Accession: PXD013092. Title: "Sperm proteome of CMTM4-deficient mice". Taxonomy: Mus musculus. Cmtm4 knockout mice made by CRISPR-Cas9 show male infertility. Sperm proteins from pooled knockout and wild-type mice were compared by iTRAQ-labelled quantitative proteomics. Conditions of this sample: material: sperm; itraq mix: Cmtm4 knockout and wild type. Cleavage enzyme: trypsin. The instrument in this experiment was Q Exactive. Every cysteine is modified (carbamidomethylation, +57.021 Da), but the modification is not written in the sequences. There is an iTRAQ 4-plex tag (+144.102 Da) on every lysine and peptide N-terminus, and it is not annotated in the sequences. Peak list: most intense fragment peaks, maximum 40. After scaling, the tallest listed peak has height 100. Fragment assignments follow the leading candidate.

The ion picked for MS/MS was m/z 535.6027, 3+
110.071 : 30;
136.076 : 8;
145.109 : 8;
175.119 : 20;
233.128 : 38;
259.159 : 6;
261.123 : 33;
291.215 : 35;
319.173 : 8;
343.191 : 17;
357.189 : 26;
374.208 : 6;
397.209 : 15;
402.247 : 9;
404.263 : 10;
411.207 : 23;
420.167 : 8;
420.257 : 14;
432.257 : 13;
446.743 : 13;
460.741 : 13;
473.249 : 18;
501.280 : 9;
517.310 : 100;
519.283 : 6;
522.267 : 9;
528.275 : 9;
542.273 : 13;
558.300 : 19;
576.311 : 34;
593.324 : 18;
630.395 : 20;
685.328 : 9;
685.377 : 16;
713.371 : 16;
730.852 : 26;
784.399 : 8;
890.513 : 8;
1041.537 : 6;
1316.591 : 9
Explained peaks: 175.119 y1 | 522.267 y4 | 685.328 y5 | 784.399 y6 | 593.324 y8²⁺ | 420.167 b2 | 411.207 b4²⁺ | 460.741 b5²⁺ | 542.273 b6²⁺ | 357.189 y3-H2O | 136.076 immonium Y | 145.109 whole tag
Peptide call: CDKEVYFAER (secure, 99%)
Modified residues: only the fixed ones; Chemical formula: C65[13C]6H109N17[15N]2O21S; Calculated monoisotopic mass: 1603.7908 Da; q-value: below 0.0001; Source protein: Cysteine-rich protein 1 (Crip1, P63254); Protein positions: 7-16; Organism: Mus musculus